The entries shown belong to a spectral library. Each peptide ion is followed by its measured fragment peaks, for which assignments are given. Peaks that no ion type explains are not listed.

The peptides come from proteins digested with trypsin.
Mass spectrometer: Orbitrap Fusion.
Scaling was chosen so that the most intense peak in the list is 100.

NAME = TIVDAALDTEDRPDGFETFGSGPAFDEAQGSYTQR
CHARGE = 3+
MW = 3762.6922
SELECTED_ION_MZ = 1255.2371
peak_mz      Rel. Int. %  ion
--------------------------------------
175.119      10           y1
187.144      100          a2
215.139      64           b2
314.205      11           b3
371.196      8            int(DAAL)
401.203      10           int(ALDT)
404.226      21           y3
429.234      10           b4
482.262      16           b5-18
500.272      10           b5
553.300      34           b6-18
567.296      24           y4
571.310      25           b6
654.326      10           y5
666.384      12           b7-18
684.397      9            b7
711.344      68           y6
735.340      32           y13^2+
735.845      37           y13^2+ isotope
763.849      22           y14^2+
764.352      25           y14^2+ isotope
807.368      11           y15^2+
827.362      10           y16-17^2+
835.864      15           y16^2+
839.403      45           y7
909.415      8            y17^2+
910.436      40           y8
1039.481     42           y9
1154.509     59           y10
1300.627     19           b12
1310.597     10           y24^2+
1311.090     19           y24^2+ isotope
1469.666     28           y13
1512.721     8            b14
1526.704     16           y14
1540.650     15           y28^2+
1632.722     15           y30^2+
1671.741     15           b32-18^2+
1725.755     11           y32^2+
1726.242     26           y32^2+ isotope
//
Chance of being right: 99%

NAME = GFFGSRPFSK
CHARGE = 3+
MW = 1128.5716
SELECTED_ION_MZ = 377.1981
peak_mz      Rel. Int. %  ion
--------------------------------------
120.081      100          F immonium
129.102      14           y1-18
130.086      9            y1-17
147.112      8            y1
177.102      62           a2
205.097      9            b2
216.134      4            y2-18
217.134      1            int(PF-28)
234.144      7            y2
245.128      1            int(PF)
301.161      5            int(GSR)
332.159      1            int(PFS)
361.204      2            y6^2+
380.708      2            y7-18^2+
389.714      21           y7^2+
448.230      5            int(FGSR)
454.242      3            y8-18^2+
460.257      1            y4-18
463.247      25           y8^2+
478.265      3            y4
634.363      1            y5
703.382      1            y6-18
704.371      1            y6-17
721.396      6            y6
760.406      4            y7-18
761.385      6            y7-17
778.417      19           y7
//
Chance of being right: 99%

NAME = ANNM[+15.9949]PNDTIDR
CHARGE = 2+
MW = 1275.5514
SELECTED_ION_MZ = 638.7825
peak_mz      Rel. Int. %  ion
--------------------------------------
175.118      12           y1
186.086      12           b2
212.102      3            int(PN)
262.084      11           int(NM[+15.9949])
283.102      5            b3-17
290.146      4            y2
300.129      19           b3
430.140      5            b4-17
447.165      14           b4
489.219      3            y8^2+
504.274      8            y4
514.246      4            y9-64^2+
546.242      5            y9^2+
606.782      16           prec-64^2+
630.267      5            prec-17^2+
630.773      5            prec-17^2+ isotope
830.398      100          y7
913.437      4            y8-64
959.417      3            y8-18
977.432      7            y8
//
Chance of being right: 99%